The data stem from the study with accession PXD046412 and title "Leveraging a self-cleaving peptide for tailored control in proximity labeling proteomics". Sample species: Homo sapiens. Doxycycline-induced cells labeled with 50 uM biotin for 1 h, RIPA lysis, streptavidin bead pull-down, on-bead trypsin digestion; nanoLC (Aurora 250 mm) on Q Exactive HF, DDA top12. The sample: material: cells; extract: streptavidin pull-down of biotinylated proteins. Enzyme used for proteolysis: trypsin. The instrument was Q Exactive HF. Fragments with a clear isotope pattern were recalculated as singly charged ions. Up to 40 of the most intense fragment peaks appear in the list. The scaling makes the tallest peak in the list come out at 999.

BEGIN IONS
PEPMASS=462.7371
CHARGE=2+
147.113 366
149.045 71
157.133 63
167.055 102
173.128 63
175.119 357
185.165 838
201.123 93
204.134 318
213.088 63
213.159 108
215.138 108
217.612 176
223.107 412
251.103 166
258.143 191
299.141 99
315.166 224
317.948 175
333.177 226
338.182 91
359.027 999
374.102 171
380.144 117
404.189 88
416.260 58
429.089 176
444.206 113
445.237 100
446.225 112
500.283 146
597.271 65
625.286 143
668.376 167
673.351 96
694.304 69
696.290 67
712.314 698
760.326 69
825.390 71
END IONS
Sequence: VISYEEGK
Certainty: firm
Modified residues: none; Elemental formula: C41H65N9O15; Theoretical neutral mass: 923.4600 Da; Share of listed intensity explained: 51%; Bonds covered: 6 of 7; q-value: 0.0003; Protein: GTP-binding protein Rheb (RHEB, Q15382); Location: 128-135; Species: Homo sapiens; Neutral mass: 923.460 Da; Order not shown by the fragments: Y4-E5
Fragment matches:
147.113	y1 +K
204.134	y2 +G
333.177	y3 +E
625.286	y5 +YE
712.314	y6 +S
825.390	y7 +I
213.159	b2 +VI
315.166	y3-H2O
444.206	y4-H2O
694.304	y6-H2O
185.165	a2
173.128	int IS-CO
201.123	int IS
223.107	int SY-CO
251.103	int SY
380.144	int SYE